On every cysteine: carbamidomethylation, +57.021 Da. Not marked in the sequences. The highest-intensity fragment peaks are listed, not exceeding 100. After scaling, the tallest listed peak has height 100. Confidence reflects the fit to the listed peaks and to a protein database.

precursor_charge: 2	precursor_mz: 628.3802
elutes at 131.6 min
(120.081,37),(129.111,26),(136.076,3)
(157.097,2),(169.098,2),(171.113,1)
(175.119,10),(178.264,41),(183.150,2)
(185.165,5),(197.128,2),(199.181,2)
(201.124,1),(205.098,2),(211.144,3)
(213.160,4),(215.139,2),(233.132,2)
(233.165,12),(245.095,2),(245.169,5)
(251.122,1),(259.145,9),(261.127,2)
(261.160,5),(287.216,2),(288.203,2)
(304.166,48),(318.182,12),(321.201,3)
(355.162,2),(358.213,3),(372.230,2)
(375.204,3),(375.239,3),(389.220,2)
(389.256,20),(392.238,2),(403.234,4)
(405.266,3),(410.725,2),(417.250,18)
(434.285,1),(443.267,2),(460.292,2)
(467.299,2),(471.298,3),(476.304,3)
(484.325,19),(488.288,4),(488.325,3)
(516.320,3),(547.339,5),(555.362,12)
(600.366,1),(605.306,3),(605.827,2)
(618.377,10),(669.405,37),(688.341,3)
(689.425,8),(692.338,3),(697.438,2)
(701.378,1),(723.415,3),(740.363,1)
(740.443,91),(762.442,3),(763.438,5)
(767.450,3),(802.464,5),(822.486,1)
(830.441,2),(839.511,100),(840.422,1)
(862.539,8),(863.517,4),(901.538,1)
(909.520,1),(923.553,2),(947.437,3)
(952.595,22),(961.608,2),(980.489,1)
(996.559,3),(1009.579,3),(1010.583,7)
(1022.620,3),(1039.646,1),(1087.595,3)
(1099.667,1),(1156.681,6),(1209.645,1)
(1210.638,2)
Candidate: VGFIVANAPVIR
Reliability: 0.99
Could also be: none
Molecular formula: C59H98N16O14
Calculated monoisotopic mass: 1254.7448 Da
Precursor mass error: +0.8 ppm
Share of listed intensity explained: 66%
Backbone bonds with an ion: 10 of 11
Source protein: Probable aminotransferase protein (RHE_CH02729, Q2K6N7)
Position in protein: 255-266
Protein's organism: Rhizobium etli
Neutral mass: 1254.746 Da
Marked peaks: {"y8": 839.51, "y7": 740.44, "b3": 304.17, "y6": 669.41, "immonium F": 120.08, "y9": 952.60, "a4": 389.26, "y4": 484.33, "b4": 417.25, "y5": 555.36, "internal FI-28": 233.17, "internal GFI": 318.18, "y1": 175.12, "y11": 1156.68, "internal FI": 261.16, "internal IV-28": 185.17, "internal IV": 213.16, "b5": 516.32, "a5": 488.33, "y7-17": 723.42, "b2": 157.10, "y4-17": 467.30, "internal AP": 169.10, "internal GF": 205.10, "internal PV": 197.13, "y2": 288.20, "y8-17": 822.49, "y10": 1099.67, "internal VA": 171.11}

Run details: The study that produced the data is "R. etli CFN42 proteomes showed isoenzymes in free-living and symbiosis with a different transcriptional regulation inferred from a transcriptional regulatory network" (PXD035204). The sample analysed here came from Rhizobium etli CFN 42. Cells lysed in urea/CHAPS, reduced, alkylated with IAA, ethanol-precipitated, lysines chemically acetylated, trypsin-digested, SDC removed; nano-LC-MS/MS on Orbitrap, MaxQuant label-free identification. Sample details: strain: CFN42; material: free-living cells; setting: free-living culture; time: 6 h growth; medium: minimal medium with ammonium chloride and succinate. The proteins were cleaved with trypsin. The fragmentation method was HCD, and the measurements were made on LTQ.